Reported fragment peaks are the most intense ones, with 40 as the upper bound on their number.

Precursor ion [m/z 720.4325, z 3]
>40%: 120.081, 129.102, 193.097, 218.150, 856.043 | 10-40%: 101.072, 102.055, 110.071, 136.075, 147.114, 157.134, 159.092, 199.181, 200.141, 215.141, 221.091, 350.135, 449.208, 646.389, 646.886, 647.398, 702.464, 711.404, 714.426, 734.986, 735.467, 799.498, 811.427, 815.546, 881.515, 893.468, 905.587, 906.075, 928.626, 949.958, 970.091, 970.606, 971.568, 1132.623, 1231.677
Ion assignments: 147.114 y1; 218.150 y2; 702.464 y6; 815.546 y7; 928.626 y8; 734.986 y13++; 799.498 y14++; 856.043 y15++; 905.587 y16++; 970.091 y17++; 221.091 b2; 350.135 b3; 449.208 b4; 1231.677 b11; 971.568 b17++; 129.102 y1-H2O; 200.141 y2-H2O; 193.097 a2; 714.426 parent-H2O+++; 102.055 imm(E); 136.075 imm(Y)
Peptide: GYEVLEKELAVLLKKIDAK [0.50]; GYEVLEKELAVLLKKLDAK [0.50]
The sequence fits with Ile and with Leu.
Neutral mass: 2158.276 Da

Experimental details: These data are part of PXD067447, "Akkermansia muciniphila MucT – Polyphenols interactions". Derived from Akkermansia muciniphila ATCC BAA-835. Conditions of this sample: strain: MucT (ATCC BAA-835); material: cells; medium: basal medium; treatment: vehicle control; time: 21 h. The protein sample was treated with trypsin for digestion. Run on Orbitrap Exploris 480, fragmented with HCD.